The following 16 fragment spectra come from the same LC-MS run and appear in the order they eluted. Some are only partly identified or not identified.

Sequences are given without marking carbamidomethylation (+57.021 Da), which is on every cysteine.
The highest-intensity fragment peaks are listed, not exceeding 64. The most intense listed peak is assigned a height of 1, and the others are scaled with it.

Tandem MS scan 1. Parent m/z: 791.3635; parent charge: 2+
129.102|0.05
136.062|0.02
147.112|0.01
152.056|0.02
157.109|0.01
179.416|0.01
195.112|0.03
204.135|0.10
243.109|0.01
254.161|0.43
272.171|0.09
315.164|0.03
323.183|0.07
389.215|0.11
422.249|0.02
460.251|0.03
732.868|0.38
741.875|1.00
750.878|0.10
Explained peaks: 147.112 [y1 +K] | 204.135 [y2 +G] | 389.215 [y4 +GQ] | 460.251 [y5 +A] | 254.161 [b2 +RP] | 129.102 [y1-H2O] | 315.164 [y3-NH3] | 323.183 [b3-H3PO4] | 422.249 [b4-H3PO4] | 741.875 [precursor-H3PO4^2] | 243.109 [internal-NQ]
Potential peptides:
  RPS[+79.9663]VGSQSNQAGQGK isolated at M+1 (90%)
Monoisotopic mass: 1579.7104 Da
Explained intensity: 74%

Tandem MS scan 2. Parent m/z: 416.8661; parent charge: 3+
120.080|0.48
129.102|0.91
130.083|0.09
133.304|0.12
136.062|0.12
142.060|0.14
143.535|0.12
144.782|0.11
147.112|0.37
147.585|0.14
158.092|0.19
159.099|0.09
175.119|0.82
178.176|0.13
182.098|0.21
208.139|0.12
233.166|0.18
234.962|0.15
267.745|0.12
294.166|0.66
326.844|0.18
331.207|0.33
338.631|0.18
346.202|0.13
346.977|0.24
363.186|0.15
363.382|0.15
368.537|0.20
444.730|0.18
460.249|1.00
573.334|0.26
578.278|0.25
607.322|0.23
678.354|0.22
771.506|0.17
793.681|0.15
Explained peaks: 175.119 [y1 +R] | 331.207 [y3 +GV] | 460.249 [y4 +E] | 573.334 [y5 +I] | 294.166 [b2 +RH] | 147.585 [b2^2] | 338.631 [b5^2 +S[+79.9663]SQ] | 158.092 [y1-NH3] | 363.186 [b3-H3PO4] | 182.098 [b3-H3PO4^2] | 578.278 [b5-H3PO4]
Potential peptides:
  RHS[+79.9663]SQIEGVR (80%)
  RHSS[+79.9663]QIEGVR (15%)

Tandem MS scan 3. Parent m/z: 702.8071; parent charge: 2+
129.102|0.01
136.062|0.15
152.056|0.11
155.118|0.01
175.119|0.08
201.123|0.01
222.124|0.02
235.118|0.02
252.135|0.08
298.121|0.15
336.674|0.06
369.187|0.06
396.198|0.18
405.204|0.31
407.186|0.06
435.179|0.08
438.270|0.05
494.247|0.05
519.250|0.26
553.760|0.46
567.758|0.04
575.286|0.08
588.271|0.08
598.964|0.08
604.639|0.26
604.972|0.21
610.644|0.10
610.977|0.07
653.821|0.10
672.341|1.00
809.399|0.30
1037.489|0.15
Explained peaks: 175.119 [y1 +R] | 575.286 [y6] | 672.341 [y7 +P] | 336.674 [y7^2] | 809.399 [y8 +H] | 405.204 [y8^2] | 1037.489 [y10 +PM] | 519.250 [y10^2] | 201.123 [b2 +IS] | 396.198 [y8-H2O^2] | 553.760 [y11-H3PO4^2] | 653.821 [precursor-H3PO4^2] | 235.118 [internal-HP]
Potential peptides:
  ISS[+79.9663]PMHPSAGGQR (99%)
Monoisotopic mass: 1403.6017 Da
Mass error: -1.5 ppm
Explained intensity: 64%
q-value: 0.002

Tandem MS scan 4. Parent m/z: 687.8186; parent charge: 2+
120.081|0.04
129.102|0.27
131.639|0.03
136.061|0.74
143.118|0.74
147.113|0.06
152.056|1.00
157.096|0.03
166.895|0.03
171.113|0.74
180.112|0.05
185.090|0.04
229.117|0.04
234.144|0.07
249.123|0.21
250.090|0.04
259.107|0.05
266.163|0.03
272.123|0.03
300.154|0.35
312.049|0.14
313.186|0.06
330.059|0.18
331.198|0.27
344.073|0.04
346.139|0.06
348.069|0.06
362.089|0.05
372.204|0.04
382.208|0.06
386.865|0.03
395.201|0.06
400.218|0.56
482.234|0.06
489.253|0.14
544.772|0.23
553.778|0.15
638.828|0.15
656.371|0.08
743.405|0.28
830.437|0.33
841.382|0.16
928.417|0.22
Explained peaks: 147.113 [y1 +K] | 234.144 [y2 +S] | 331.198 [y3 +P] | 841.382 [y8] | 928.417 [y9 +S] | 171.113 [b2 +AV] | 300.154 [b3 +E] | 129.102 [y1-H2O] | 313.186 [y3-H2O] | 400.218 [y4-H3PO4] | 656.371 [y7-H3PO4] | 743.405 [y8-H3PO4] | 372.204 [y8-H3PO4^2] | 830.437 [y9-H3PO4] | 489.253 [y10-H3PO4^2] | 553.778 [y11-H3PO4^2] | 143.118 [a2] | 638.828 [precursor-H3PO4^2] | 157.096 [internal-PS-CO] | 185.090 [internal-PS] | 229.117 [internal-VE] | 120.081 [immonium F]
Potential peptides:
  AVEFSSGAKS[+79.9663]PSK (99%)
Monoisotopic mass: 1373.6228 Da
Mass error: -0.1 ppm
Explained intensity: 60%

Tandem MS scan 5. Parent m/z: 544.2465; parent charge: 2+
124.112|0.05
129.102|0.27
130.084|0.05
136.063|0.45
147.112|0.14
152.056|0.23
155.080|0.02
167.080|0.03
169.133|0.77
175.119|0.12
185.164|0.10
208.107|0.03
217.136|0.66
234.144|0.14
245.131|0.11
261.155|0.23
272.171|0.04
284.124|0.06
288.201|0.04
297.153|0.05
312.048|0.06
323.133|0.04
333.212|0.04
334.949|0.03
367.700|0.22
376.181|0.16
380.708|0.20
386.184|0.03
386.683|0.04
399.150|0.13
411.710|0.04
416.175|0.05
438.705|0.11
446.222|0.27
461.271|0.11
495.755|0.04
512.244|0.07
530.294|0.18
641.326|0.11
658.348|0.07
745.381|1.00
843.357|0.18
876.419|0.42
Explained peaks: 147.112 [y1 +K] | 234.144 [y2 +S] | 333.212 [y3 +V] | 461.271 [y4 +Q] | 843.357 [y7 +SQS[+79.9663]] | 245.131 [b2 +IM] | 129.102 [y1-H2O] | 530.294 [y5-H3PO4] | 658.348 [y6-H3PO4] | 745.381 [y7-H3PO4] | 876.419 [y8-H3PO4] | 217.136 [a2]
Potential peptides:
  IMSQS[+79.9663]QVSK (90%)
  IMS[+79.9663]QSQVSK (10%)
Monoisotopic mass: 1086.4781 Da
Mass error: +0.4 ppm
Explained intensity: 46%

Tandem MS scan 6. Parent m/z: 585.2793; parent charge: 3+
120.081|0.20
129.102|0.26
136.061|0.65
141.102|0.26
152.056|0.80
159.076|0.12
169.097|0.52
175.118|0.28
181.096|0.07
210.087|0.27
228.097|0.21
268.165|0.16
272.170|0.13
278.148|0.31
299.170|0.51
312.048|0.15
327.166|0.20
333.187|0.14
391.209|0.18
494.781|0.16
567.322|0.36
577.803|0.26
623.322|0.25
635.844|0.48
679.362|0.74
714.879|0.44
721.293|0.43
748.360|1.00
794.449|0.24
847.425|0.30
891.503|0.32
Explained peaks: 175.118 [y1 +R] | 847.425 [y8] | 635.844 [y13^2] | 679.362 [y14^2 +S] | 714.879 [y15^2 +A] | 159.076 [b2 +AS] | 577.803 [y12-NH3^2] | 228.097 [b3-H3PO4] | 268.165 [internal-VPA] | 299.170 [internal-AVGA]
Potential peptides:
  ASS[+79.9663]ASVPAVGASAEGTRR (75%)
  AS[+79.9663]SASVPAVGASAEGTRR (15%)

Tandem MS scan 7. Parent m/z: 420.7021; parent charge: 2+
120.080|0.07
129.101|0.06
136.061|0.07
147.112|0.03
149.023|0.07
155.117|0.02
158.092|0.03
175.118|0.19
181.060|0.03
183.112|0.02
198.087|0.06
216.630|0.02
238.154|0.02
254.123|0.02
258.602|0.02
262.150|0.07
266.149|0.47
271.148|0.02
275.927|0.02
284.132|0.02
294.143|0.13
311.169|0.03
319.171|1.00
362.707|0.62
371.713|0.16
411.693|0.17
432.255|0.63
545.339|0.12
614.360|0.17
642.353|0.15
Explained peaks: 175.118 [y1 +R] | 262.150 [y2 +S] | 319.171 [y3 +G] | 432.255 [y4 +L] | 216.630 [y4^2] | 545.339 [y5 +L] | 158.092 [y1-NH3] | 614.360 [y6-H3PO4] | 198.087 [b2-H3PO4] | 311.169 [b3-H3PO4] | 371.713 [precursor-H3PO4^2] | 411.693 [precursor-H2O^2]
Potential peptides:
  QS[+79.9663]LLGSR (99%)
Monoisotopic mass: 839.3902 Da
Mass error: -0.7 ppm
Explained intensity: 59%
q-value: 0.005

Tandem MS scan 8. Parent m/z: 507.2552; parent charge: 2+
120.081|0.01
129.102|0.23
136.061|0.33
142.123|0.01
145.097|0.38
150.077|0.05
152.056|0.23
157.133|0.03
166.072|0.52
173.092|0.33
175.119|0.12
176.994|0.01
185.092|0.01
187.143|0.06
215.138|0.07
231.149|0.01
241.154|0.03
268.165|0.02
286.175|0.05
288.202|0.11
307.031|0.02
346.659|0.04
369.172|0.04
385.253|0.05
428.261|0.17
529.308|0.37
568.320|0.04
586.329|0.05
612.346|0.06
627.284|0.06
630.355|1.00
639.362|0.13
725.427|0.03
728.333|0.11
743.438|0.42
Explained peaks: 175.119 [y1 +R] | 288.202 [y2 +I] | 627.284 [y5 +TAS[+79.9663]] | 728.333 [y6 +T] | 173.092 [b2 +TA] | 286.175 [b3 +I] | 428.261 [y4-H3PO4] | 529.308 [y5-H3PO4] | 630.355 [y6-H3PO4] | 743.438 [y7-H3PO4] | 268.165 [b3-H2O] | 145.097 [a2] | 187.143 [internal-IT-CO] | 215.138 [internal-IT]
Potential peptides:
  TAITTAS[+79.9663]IR (95%)
Monoisotopic mass: 1012.4954 Da
Mass error: +0.4 ppm
Explained intensity: 63%

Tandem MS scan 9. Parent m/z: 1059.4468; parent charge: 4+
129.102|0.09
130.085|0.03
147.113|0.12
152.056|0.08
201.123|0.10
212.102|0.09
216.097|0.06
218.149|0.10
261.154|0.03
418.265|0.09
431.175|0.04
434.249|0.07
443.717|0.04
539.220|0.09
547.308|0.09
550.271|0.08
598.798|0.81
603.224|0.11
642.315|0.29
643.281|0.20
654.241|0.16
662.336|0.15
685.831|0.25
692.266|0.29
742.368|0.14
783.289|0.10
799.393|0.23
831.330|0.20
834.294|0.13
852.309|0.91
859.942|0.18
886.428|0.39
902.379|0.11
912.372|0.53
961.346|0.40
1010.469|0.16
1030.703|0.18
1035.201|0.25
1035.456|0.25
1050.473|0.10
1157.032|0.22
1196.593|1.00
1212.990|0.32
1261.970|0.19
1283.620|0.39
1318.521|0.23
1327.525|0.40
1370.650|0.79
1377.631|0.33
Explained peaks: 147.113 [y1 +K] | 218.149 [y2 +A] | 418.265 [y4 +SI] | 547.308 [y5 +E] | 662.336 [y6 +D] | 799.393 [y7 +H] | 886.428 [y8 +S] | 443.717 [y8^2] | 550.271 [y10^2 +NV] | 1196.593 [y11 +P] | 598.798 [y11^2] | 1283.620 [y12 +S] | 642.315 [y12^2] | 1370.650 [y13 +S] | 685.831 [y13^2] | 742.368 [y14^2 +I] | 1377.631 [y27^2] | 216.097 [b2 +NT] | 539.220 [b5 +ADH] | 654.241 [b6 +D] | 783.289 [b7 +E] | 129.102 [y1-H2O] | 130.085 [y1-NH3] | 201.123 [y2-NH3] | 852.309 [b8-H3PO4] | 692.266 [b12-H3PO4^2] | 912.372 [b17-H3PO4^2] | 1327.525 [b25-H3PO4^2] | 212.102 [internal-PN] | 431.175 [internal-SDID] | 603.224 [internal-PSSESD]
Potential peptides:
  NTADHDES[+79.9663]PPRT[+79.9663]PTGNAPSSESDIDISSPNVSHDESIAK (90%)
  NTADHDES[+79.9663]PPRTPT[+79.9663]GNAPSSESDIDISSPNVSHDESIAK (5%)
Monoisotopic mass: 4233.7649 Da
Mass error: -1.6 ppm
Explained intensity: 71%
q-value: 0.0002

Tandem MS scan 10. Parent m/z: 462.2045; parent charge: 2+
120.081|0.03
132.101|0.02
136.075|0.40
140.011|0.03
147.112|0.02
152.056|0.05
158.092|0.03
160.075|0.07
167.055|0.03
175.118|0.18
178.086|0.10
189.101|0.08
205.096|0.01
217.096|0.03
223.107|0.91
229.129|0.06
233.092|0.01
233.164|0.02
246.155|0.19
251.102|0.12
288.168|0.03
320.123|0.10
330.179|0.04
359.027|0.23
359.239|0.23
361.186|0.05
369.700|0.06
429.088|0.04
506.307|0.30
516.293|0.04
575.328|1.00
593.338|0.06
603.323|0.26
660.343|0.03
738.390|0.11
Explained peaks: 175.118 [y1 +R] | 246.155 [y2 +A] | 359.239 [y3 +I] | 506.307 [y4 +F] | 251.102 [b2 +SY] | 158.092 [y1-NH3] | 229.129 [y2-NH3] | 575.328 [y5-H3PO4] | 288.168 [y5-H3PO4^2] | 738.390 [y6-H3PO4] | 369.700 [y6-H3PO4^2] | 233.092 [b2-H2O] | 320.123 [b3-H3PO4] | 223.107 [a2] | 120.081 [immonium F] | 136.075 [immonium Y]
Potential peptides:
  SYS[+79.9663]FIAR (99%)
Monoisotopic mass: 922.3950 Da
Mass error: -0.6 ppm
Explained intensity: 76%
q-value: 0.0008

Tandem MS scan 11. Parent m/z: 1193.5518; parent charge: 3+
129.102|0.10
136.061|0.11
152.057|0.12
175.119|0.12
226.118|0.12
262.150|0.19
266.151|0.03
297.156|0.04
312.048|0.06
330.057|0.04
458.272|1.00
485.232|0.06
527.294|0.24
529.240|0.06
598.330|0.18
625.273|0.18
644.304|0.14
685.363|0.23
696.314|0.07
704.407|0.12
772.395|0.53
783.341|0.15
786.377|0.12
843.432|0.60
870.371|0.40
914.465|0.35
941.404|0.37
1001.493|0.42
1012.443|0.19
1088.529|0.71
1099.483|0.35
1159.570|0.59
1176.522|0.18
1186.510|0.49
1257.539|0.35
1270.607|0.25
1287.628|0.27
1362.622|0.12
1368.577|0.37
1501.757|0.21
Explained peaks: 175.119 [y1 +R] | 262.150 [y2 +S] | 458.272 [y4 +PV] | 625.273 [y5 +S[+79.9663]] | 696.314 [y6 +A] | 783.341 [y7 +S] | 870.371 [y8 +S] | 941.404 [y9 +A] | 1012.443 [y10 +A] | 1099.483 [y11 +S] | 1186.510 [y12 +S] | 1257.539 [y13 +A] | 1362.622 [b13] | 527.294 [y5-H3PO4] | 598.330 [y6-H3PO4] | 685.363 [y7-H3PO4] | 772.395 [y8-H3PO4] | 843.432 [y9-H3PO4] | 914.465 [y10-H3PO4] | 1001.493 [y11-H3PO4] | 1088.529 [y12-H3PO4] | 1159.570 [y13-H3PO4] | 1287.628 [y14-H3PO4] | 1368.577 [y14-NH3] | 1501.757 [y16-H3PO4] | 1176.522 [b11-H2O] | 226.118 [internal-PAG]
Potential peptides:
  INKTS[+79.9663]PVTASDPAGPSYAAATLQASSAASSAS[+79.9663]PVSR (60%)
  INKTSPVTAS[+79.9663]DPAGPSYAAATLQASSAASSAS[+79.9663]PVSR (10%)
  INKT[+79.9663]SPVTASDPAGPSYAAATLQASSAASSAS[+79.9663]PVSR (10%)
  INKTSPVT[+79.9663]ASDPAGPSYAAATLQASSAASSAS[+79.9663]PVSR (5%)

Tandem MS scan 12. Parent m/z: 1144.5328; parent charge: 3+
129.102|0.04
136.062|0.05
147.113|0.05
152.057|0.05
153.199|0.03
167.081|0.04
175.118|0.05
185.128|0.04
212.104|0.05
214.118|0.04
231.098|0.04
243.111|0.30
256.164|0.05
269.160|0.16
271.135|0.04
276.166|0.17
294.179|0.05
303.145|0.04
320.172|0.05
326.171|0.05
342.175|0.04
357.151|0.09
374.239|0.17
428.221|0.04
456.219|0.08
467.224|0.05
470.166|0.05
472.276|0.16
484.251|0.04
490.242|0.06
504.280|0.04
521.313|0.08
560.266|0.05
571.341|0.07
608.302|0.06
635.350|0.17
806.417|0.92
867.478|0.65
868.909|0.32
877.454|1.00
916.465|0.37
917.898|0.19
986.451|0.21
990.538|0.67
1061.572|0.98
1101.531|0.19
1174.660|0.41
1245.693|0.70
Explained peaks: 147.113 [y1 +K] | 374.239 [y3 +NL] | 521.313 [y4 +F] | 635.350 [y5 +N] | 806.417 [y7 +GN] | 877.454 [y8 +A] | 990.538 [y9 +I] | 1061.572 [y10 +A] | 1174.660 [y11 +L] | 1245.693 [y12 +A] | 320.172 [b2 +YR] | 129.102 [y1-H2O] | 504.280 [y4-NH3] | 303.145 [b2-NH3] | 490.242 [b4-H3PO4] | 185.128 [internal-AI] | 214.118 [internal-NV] | 243.111 [internal-NQ] | 256.164 [internal-ALA] | 357.151 [internal-NQN] | 456.219 [internal-NQNV]
Potential peptides:
  YRTS[+79.9663]GSDEEQEGAGAINQNVALAIAGNNFNLK (35%)
  YRTSGS[+79.9663]DEEQEGAGAINQNVALAIAGNNFNLK (35%)
  YRT[+79.9663]SGSDEEQEGAGAINQNVALAIAGNNFNLK (20%)

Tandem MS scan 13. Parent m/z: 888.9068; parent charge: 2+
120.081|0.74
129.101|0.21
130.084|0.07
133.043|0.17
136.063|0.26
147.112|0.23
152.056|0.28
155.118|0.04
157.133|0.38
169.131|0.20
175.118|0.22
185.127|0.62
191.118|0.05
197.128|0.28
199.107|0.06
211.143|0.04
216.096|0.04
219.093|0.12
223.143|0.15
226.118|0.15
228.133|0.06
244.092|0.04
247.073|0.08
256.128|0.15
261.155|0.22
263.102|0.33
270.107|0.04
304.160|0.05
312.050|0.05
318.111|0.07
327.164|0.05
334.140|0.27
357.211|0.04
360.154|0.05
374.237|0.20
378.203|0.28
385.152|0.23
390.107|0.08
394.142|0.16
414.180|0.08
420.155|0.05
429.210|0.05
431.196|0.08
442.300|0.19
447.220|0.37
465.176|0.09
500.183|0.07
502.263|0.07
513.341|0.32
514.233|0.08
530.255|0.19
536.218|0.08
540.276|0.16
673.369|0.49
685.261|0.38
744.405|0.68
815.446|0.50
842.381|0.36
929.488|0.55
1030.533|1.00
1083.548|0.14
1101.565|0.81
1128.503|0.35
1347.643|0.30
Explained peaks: 147.112 [y1 +K] | 540.276 [y4 +S[+79.9663]LL] | 842.381 [y7 +ACA] | 514.233 [y9^2 +NA] | 1128.503 [y10 +T] | 185.127 [b2 +LA] | 447.220 [b4 +FD] | 129.101 [y1-H2O] | 130.084 [y1-NH3] | 442.300 [y4-H3PO4] | 513.341 [y5-H3PO4] | 673.369 [y6-H3PO4] | 744.405 [y7-H3PO4] | 815.446 [y8-H3PO4] | 929.488 [y9-H3PO4] | 1030.533 [y10-H3PO4] | 1101.565 [y11-H3PO4] | 1347.643 [y13-H3PO4] | 429.210 [b4-H2O] | 157.133 [a2] | 216.096 [internal-TN] | 247.073 [internal-DM] | 263.102 [internal-FD] | 318.111 [internal-DMA] | 334.140 [internal-AFD] | 394.142 [internal-FDM] | 465.176 [internal-AFDM] | 120.081 [immonium F] | 133.043 [immonium C(cam)]
Potential peptides:
  LAFDMATNAACAS[+79.9663]LLK (99%)
Monoisotopic mass: 1775.7987 Da
Mass error: +0.2 ppm
Explained intensity: 68%
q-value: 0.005

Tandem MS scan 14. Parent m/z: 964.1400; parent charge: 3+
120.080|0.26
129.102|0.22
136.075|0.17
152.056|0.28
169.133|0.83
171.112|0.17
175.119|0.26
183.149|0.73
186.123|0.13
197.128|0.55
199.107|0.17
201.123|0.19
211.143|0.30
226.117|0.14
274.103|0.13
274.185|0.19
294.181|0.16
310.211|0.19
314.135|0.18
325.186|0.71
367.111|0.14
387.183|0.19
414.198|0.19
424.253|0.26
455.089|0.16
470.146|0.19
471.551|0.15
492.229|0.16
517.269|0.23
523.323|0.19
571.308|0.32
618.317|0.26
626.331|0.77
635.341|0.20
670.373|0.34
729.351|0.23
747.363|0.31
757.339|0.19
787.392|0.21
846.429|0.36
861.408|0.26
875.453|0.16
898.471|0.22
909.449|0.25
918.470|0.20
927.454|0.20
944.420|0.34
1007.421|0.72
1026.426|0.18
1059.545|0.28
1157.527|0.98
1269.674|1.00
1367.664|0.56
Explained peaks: 175.119 [y1 +R] | 274.185 [y2 +V] | 944.420 [y8] | 1367.664 [y12] | 201.123 [b2 +LS] | 387.183 [b4 +DA] | 571.308 [b6 +LA] | 670.373 [b7 +V] | 1157.527 [b11] | 517.269 [y5-H3PO4] | 618.317 [y6-H3PO4] | 747.363 [y7-H3PO4] | 846.429 [y8-H3PO4] | 1059.545 [y10-H3PO4] | 1269.674 [y12-H3PO4] | 635.341 [y12-H3PO4^2] | 274.103 [internal-SDA] | 294.181 [internal-PVP] | 310.211 [internal-VPL] | 325.186 [internal-PLN] | 414.198 [internal-DQVA] | 424.253 [internal-VPLN] | 523.323 [internal-PLNVV]
Potential peptides:
  LSDALAVEDDQVAPVPLNVVETS[+79.9663]SSVR (35%)
  LSDALAVEDDQVAPVPLNVVETSSS[+79.9663]VR (35%)
  LSDALAVEDDQVAPVPLNVVETSS[+79.9663]SVR (20%)
  LSDALAVEDDQVAPVPLNVVET[+79.9663]SSSVR (5%)

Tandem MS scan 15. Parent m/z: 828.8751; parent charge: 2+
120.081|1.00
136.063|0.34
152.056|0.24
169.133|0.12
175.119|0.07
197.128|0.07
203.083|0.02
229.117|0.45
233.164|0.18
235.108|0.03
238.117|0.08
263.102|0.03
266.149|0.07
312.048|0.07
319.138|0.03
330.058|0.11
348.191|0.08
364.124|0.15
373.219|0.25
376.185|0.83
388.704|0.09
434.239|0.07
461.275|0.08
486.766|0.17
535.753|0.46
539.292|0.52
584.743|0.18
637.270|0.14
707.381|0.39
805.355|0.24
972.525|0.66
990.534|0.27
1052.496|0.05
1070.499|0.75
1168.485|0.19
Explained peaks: 175.119 [y1 +R] | 373.219 [y3 +PT] | 637.270 [y5 +PS[+79.9663]] | 805.355 [y7 +PA] | 1168.485 [y10 +PVS[+79.9663]] | 584.743 [y10^2] | 229.117 [b2 +ID] | 376.185 [b3 +F] | 539.292 [y5-H3PO4] | 707.381 [y7-H3PO4] | 1070.499 [y10-H3PO4] | 535.753 [y10-H3PO4^2] | 348.191 [a3] | 169.133 [internal-PV-CO] | 197.128 [internal-PV] | 235.108 [internal-DF-CO] | 263.102 [internal-DF] | 266.149 [internal-PAP] | 364.124 [internal-PVS[+79.9663]] | 120.081 [immonium F]
Potential peptides:
  IDFIPVS[+79.9663]PAPS[+79.9663]PTR (98%)
Monoisotopic mass: 1655.7361 Da
Mass error: -0.3 ppm
Explained intensity: 71%
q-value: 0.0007

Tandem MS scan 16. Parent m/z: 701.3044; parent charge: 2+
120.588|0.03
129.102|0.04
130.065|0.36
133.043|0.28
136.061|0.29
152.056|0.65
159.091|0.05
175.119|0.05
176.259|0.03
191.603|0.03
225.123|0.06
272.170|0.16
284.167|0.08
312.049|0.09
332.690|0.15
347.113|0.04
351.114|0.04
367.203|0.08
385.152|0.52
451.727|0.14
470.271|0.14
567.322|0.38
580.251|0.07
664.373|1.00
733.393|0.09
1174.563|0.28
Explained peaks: nothing assigned
Potential peptides: unassigned

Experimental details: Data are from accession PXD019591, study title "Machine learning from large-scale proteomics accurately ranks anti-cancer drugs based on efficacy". The biological material was derived from Homo sapiens. Conditions of this sample: material: cancer cell line. For digestion, trypsin was used. What were the spectra measured on? Q Exactive Plus.